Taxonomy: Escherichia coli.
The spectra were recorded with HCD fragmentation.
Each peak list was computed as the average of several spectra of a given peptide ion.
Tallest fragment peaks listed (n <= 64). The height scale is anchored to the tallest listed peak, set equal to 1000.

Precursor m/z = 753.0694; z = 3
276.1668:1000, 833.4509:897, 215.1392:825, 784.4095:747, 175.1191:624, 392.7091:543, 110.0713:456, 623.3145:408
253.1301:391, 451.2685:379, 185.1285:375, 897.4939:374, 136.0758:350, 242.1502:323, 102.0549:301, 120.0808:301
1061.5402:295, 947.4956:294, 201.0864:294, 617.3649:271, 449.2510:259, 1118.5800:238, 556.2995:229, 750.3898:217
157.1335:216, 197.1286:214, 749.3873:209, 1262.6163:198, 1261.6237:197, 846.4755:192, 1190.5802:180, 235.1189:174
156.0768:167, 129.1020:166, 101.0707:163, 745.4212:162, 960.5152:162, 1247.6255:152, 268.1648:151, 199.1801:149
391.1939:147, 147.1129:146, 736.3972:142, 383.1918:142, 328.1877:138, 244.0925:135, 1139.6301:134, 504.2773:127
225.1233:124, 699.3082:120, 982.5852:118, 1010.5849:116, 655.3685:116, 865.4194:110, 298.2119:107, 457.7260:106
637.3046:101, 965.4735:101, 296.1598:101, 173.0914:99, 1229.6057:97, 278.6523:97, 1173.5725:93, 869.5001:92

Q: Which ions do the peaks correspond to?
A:
y1	175.1191
y2	276.1668
y3	391.1939
y4	504.2773
y5	617.3649
y6	745.4212
y7	846.4755
y8	960.5152
y10	1118.5800
y11	1247.6255
b4	556.2995
b4++	278.6523
b5	655.3685
b5++	328.1877
b6	784.4095
b6++	392.7091
b7	897.4939
b7++	449.2510
b8	1010.5849
b9	1139.6301
y11-H2O	1229.6057
b2-NH3++	120.0808
a7	869.5001
a8	982.5852
int. QL	242.1502
immonium Q	101.0707
immonium E	102.0549
immonium H	110.0713
immonium Y	136.0758

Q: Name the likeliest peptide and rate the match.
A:
1) VRHYVELLEGTNTQLLDTR (confidence 99%)

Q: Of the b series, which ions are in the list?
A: b4, b5, b6, b7, b8 and b9.

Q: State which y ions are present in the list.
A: y1, y2, y3, y4, y5, y6, y7, y8, y10 and y11.

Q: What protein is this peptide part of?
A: Nicotinate-nucleotide pyrophosphorylase [carboxylating] (nadC, P30011), residues 135 to 153.

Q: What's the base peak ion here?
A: Ion: y2. m/z: 276.1668. Corresponds to the last 2 residues (TR), charge 1+.